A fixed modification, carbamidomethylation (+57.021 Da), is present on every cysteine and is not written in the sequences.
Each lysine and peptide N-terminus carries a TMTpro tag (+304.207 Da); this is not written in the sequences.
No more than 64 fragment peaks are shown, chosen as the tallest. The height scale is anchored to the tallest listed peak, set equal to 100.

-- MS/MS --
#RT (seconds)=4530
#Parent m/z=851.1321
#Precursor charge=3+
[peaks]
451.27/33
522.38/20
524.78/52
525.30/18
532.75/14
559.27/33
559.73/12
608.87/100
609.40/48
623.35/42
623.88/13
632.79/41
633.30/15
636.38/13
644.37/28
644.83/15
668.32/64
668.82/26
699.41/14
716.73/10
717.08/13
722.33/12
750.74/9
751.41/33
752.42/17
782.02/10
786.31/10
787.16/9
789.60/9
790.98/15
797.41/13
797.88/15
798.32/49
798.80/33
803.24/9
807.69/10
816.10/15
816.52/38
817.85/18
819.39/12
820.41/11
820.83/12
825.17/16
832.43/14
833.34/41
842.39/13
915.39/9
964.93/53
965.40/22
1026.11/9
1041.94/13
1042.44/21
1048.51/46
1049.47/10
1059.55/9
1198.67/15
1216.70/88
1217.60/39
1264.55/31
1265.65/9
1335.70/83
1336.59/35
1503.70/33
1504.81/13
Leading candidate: FLADPDTAEAPAPTQVTAK (0.99)
Modified residues: only the fixed ones
Error: -3.2 ppm
Bonds covered: 10 of 18
Protein: Circadian input-output histidine kinase CikA (KY5_2675, A0A291Q895)
Location: 796-814
Precursor neutral mass: 2550.374 Da
Specificity: one end was not made by the enzyme
Residues whose order the peaks leave open: F1-A3, P5-E9, P13-Q15
Ions assigned: 451.27 [y1]; 522.38 [y2]; 623.35 [y3]; 722.33 [y4]; 1048.51 [y7]; 524.78 [y7^2]; 1216.70 [y9]; 608.87 [y9^2]; 644.37 [y10^2]; 636.38 [b3]; 751.41 [b4]; 1264.55 [b9]; 632.79 [b9^2]; 1335.70 [b10]; 668.32 [b10^2]; 717.08 [b11^2]; 1503.70 [b12]; 915.39 [b15^2]; 964.93 [b16^2]; 832.43 [y5-18]; 1198.67 [y9-18]; 623.88 [b9-18^2]; 842.39 [b14-18^2]; 1049.47 [y7 iso1]; 1217.60 [y9 iso1]; 1265.65 [b9 iso1]; 1336.59 [b10 iso1]; 1504.81 [b12 iso1]

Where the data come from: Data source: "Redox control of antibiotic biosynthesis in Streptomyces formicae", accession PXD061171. Sample source (organism): Streptomyces formicae. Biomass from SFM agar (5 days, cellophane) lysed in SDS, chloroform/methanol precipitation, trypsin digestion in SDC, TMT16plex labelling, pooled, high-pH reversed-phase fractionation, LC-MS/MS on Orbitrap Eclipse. Sample details: material: whole-cell biomass; medium: SFM agar; time: 5 days growth. Protease: trypsin. Recorded with CID fragmentation (instrument: Orbitrap Eclipse). MS2 resolution: low (0.5 m/z tolerance).